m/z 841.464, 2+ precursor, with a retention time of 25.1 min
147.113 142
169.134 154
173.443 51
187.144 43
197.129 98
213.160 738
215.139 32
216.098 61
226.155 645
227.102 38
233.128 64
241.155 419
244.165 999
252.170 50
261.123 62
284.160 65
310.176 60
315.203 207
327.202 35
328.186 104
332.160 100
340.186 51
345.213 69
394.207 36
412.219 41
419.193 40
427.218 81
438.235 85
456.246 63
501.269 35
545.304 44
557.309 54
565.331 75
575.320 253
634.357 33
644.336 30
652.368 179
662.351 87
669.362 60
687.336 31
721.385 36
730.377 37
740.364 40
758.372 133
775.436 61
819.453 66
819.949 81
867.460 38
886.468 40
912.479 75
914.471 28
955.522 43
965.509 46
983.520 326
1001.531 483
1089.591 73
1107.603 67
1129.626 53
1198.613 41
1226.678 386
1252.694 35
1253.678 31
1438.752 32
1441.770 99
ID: (+26.02)-TISQPKPELSPYAPK
Confidence in the match: 0.85
Modified residues: an acetaldehyde adduct on the N-terminus
Calculated monoisotopic mass: 1680.9087 Da
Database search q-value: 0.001
Protein match: Polyribonucleotide nucleotidyltransferase (pnp, Q18BI4)
Location: 542-556
Neutral mass: 1680.913 Da
Fragment assignments: 147.113 [y1]; 213.160 [a2]; 216.098 [int SQ]; 226.155 [y2-H2O]; 227.102 [int PE]; 233.128 [int PY-CO]; 241.155 [b2]; 244.165 [y2]; 261.123 [int PY]; 310.176 [b3-H2O]; 315.203 [y3]; 328.186 [b3]; 332.160 [int PYA]; 340.186 [int PEL]; 419.193 [int SPYA]; 427.218 [int PELS]; 438.235 [b4-H2O]; 456.246 [b4]; 501.269 [y9(2+)]; 545.304 [b10-H2O(2+)]; 565.331 [int PKPEL]; 575.320 [y5]; 644.336 [y6-H2O]; 652.368 [int PKPELS]; 662.351 [y6]; 669.362 [y12-NH3(2+)]; 687.336 [int PELSPY]; 721.385 [y13(2+)]; 775.436 [y7]; 886.468 [y8-H2O]; 983.520 [y9-H2O]; 1001.531 [y9]; 1089.591 [b10-H2O]; 1107.603 [b10]; 1129.626 [y10]; 1226.678 [y11]; 1438.752 [b13]; 1441.770 [y13]

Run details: In terms of species, the sample is from Clostridioides difficile 630. The sample: strain: 630; material: cell lysate; extract: RNA-bait pull-down eluate (streptavidin beads). Protease: trypsin. Acquisition: HCD on Orbitrap Fusion.